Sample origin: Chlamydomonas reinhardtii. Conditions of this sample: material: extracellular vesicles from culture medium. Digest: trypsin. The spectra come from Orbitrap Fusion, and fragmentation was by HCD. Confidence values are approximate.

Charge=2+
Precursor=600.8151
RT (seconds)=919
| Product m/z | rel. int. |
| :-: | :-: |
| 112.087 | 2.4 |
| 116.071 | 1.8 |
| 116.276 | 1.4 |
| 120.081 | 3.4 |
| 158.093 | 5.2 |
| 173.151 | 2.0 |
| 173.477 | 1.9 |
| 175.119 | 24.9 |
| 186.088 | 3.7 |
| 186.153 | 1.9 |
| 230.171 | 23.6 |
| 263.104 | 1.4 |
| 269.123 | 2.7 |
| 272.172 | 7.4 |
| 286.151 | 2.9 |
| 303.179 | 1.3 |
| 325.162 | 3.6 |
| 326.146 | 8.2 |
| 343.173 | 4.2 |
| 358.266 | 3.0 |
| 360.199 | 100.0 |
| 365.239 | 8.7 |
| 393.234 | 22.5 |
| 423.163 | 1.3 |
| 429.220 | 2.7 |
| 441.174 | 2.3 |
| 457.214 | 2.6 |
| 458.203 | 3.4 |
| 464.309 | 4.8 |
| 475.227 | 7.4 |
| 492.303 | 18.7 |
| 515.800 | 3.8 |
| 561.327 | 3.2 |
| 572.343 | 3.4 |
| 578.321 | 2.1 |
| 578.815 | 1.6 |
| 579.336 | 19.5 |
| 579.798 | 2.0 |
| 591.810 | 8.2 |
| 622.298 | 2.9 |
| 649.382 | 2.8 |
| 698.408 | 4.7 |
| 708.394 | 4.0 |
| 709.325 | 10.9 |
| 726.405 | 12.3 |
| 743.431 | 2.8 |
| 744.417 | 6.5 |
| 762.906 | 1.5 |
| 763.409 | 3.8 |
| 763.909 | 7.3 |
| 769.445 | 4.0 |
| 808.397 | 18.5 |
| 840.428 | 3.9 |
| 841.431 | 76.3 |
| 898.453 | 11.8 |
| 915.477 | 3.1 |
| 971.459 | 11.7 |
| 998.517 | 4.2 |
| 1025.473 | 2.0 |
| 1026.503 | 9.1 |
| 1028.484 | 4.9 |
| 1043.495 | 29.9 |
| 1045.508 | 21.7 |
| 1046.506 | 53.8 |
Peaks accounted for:
- 112.087: R-NH3 immonium
- 120.081: F immonium
- 158.093: y1-NH3
- 175.119: y1
- 186.088: int(GQ)
- 230.171: whole tag
- 263.104: int(FD)
- 286.151: y2-NH3
- 303.179: y2
- 343.173: y3-NH3
- 360.199: y3
- 365.239: a1
- 393.234: b1
- 457.214: y4-H2O
- 458.203: y4-NH3
- 464.309: a2
- 475.227: y4
- 492.303: b2
- 561.327: b3-H2O
- 579.336: b3
- 591.810: parent-H2O^2
- 622.298: y5
- 698.408: a4
- 708.394: b4-H2O
- 709.325: y6
- 726.405: b4
- 808.397: y7
- 841.431: b5
- 898.453: b6
- 998.517: a7
- 1026.503: b7
Candidate peptides:
  (tmt)-YVSFDGQR (prob. 0.99)
Modified residues: a TMT 6/10/11-plex tag on the N-terminus
Precursor mass error: +1.6 ppm
Cleavages seen: 7 of 7
Stretches of unproven order: none